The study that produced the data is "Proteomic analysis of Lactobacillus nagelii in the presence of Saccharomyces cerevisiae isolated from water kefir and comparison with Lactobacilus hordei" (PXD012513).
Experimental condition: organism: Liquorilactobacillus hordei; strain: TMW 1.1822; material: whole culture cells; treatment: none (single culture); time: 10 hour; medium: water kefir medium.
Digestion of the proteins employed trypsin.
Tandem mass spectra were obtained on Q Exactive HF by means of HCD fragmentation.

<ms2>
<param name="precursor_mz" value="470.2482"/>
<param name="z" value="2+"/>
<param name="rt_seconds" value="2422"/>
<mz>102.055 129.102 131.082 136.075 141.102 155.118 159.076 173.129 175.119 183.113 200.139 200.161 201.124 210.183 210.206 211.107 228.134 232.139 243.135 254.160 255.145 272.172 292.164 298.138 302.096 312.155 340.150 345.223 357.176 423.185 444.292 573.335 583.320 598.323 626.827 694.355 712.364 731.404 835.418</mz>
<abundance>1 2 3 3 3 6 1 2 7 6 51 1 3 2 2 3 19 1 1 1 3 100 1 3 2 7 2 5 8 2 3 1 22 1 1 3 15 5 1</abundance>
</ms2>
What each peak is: y1 (175.119); y2 (272.172); y5 (583.320); y5++ (292.164); y6 (712.364); b2 (228.134); b3 (357.176); y2-H2O (254.160); y2-NH3 (255.145); y6-H2O (694.355); b2-NH3 (211.107); b3-NH3 (340.150); a2 (200.139); int. IE (243.135); int. PVD (312.155); imm. E (102.055)
Candidate peptides:
- NIEPVDPR (confidence 99%)
Modifications: none; Formula: C40H66N12O14; Theoretical neutral mass: 938.4821 Da; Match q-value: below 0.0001; Source protein: Lactate dehydrogenase (BSQ49_08860, A0A3Q8CCS4); Measured neutral mass: 938.482 Da; Order not shown by the fragments: N1-I2, P4-D6